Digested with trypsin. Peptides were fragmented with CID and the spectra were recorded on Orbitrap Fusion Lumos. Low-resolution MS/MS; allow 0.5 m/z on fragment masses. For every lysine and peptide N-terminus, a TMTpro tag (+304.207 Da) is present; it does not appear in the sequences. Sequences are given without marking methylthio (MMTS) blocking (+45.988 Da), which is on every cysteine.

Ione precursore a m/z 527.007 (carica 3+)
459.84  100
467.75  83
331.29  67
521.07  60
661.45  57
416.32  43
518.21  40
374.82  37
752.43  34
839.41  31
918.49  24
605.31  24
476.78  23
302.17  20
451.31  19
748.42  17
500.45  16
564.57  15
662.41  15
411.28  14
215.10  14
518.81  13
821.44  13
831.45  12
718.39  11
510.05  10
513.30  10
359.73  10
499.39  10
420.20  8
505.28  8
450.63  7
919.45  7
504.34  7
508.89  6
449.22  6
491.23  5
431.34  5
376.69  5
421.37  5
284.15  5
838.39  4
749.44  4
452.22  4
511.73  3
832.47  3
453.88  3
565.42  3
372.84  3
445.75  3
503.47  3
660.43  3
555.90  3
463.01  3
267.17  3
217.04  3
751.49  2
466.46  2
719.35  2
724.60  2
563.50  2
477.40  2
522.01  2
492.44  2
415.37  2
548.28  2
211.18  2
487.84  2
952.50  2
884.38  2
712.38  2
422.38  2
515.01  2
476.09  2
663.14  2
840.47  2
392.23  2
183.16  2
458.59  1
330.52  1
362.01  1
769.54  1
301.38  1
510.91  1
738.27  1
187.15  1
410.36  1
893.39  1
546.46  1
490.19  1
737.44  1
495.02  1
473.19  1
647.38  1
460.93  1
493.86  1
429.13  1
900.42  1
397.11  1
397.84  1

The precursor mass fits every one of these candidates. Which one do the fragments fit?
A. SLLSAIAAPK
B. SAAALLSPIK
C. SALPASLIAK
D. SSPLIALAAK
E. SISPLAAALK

B
Counting the matched b and y ions gives 4 for A, 14 for B, 8 for C, 4 for D and 6 for E.

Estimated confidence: confident, 99%
Assigned peaks: 451.31 -> y1, 661.45 -> y3, 331.29 -> y3++, 748.42 -> y4, 374.82 -> y4++, 431.34 -> y5++, 605.31 -> b4, 718.39 -> b5, 359.73 -> b5++, 831.45 -> b6, 416.32 -> b6++, 918.49 -> b7, 459.84 -> b7++, 499.39 -> b8-H2O++, 521.07 -> prec-H2O+++, 452.22 -> y1 iso1, 662.41 -> y3 iso1, 719.35 -> b5 iso1, 749.44 -> y4 iso1, 832.47 -> b6 iso1, 919.45 -> b7 iso1